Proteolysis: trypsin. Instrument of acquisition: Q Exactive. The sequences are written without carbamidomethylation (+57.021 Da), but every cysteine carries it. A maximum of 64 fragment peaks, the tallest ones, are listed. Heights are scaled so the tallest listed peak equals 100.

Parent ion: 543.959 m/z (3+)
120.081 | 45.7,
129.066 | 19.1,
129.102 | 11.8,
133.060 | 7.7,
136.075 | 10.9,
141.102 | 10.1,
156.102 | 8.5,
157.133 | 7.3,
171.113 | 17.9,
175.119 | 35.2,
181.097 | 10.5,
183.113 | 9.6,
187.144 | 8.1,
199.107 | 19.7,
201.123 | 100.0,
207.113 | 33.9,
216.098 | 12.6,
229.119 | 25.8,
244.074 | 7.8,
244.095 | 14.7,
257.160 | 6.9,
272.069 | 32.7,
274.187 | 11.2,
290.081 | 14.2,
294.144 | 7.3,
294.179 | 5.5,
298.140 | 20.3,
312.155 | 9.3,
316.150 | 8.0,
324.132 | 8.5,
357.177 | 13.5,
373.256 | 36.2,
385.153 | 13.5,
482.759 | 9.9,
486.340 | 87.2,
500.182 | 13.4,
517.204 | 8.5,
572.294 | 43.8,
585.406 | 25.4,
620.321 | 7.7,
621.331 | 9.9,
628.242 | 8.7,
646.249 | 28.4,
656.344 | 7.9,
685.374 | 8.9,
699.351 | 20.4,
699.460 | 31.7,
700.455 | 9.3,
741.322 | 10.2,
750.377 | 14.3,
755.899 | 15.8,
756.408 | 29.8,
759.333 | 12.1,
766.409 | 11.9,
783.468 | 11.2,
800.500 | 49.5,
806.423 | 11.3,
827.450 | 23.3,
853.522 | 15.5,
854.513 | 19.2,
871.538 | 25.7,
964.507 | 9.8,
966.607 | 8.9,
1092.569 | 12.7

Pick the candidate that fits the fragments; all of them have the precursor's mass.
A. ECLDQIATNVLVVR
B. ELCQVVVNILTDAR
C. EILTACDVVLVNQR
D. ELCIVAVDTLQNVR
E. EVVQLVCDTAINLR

A, that is, ECLDQIATNVLVVR. b and y ion matches: 10 for A, 2 for B, 1 for C, 2 for D and 2 for E.

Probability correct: 99%
Labelled peaks: 175.12 -> y1, 201.12 -> LD-CO internal, 216.10 -> TN internal, 229.12 -> LD internal, 257.16 -> y2-NH3, 272.07 -> b2-H2O, 274.19 -> y2, 290.08 -> b2, 357.18 -> LDQ internal, 373.26 -> y3, 385.15 -> b3-H2O, 486.34 -> y4, 500.18 -> b4-H2O, 517.20 -> CLDQ internal, 585.41 -> y5, 628.24 -> b5-H2O, 646.25 -> b5, 741.32 -> b6-H2O, 759.33 -> b6, 783.47 -> y7-NH3, 800.50 -> y7, 853.52 -> y8-H2O, 854.51 -> y8-NH3, 871.54 -> y8, 966.61 -> y9-H2O